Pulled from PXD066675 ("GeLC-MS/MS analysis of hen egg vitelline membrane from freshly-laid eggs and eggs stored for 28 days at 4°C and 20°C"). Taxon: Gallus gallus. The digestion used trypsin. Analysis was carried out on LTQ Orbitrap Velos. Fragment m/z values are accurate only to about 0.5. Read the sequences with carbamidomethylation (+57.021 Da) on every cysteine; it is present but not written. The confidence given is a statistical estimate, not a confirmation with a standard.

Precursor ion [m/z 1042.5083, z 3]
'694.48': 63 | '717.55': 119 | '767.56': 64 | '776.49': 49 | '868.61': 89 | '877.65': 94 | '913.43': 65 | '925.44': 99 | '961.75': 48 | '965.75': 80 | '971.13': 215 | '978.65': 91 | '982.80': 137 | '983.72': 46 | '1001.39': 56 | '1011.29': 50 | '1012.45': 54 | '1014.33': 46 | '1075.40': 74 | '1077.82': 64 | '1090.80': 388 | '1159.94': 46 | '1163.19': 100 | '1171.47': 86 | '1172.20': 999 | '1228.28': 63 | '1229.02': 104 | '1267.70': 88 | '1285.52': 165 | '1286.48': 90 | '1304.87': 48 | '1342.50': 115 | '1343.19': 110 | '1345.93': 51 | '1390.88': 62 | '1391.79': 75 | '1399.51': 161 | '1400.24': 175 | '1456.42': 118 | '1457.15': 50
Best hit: SQLNNNIYSQDINAYNDAEKIGVELSGR
Chance of being right: 90%
Monoisotopic mass: 3124.5061 Da
Precursor error: -1.0 ppm
Matched intensity: 28%
From protein: Apolipoprotein B (APOB, A0A8V0XV56)
Position in protein: 1977-2004
Order not shown by the fragments: S1-Q2, Y8-Q10, N13-Y15, N16-I21, G22-R28
Interpreted peaks: 717.55 [y_7]; 694.48 [y_13^2+]; 868.61 [y_16^2+]; 925.44 [y_17^2+]; 982.80 [y_18^2+]; 1171.47 [y_21^2+]; 1228.28 [y_22^2+]; 1285.52 [y_23^2+]; 1342.50 [y_24^2+]; 1399.51 [y_25^2+]; 971.13 [y_26^3+]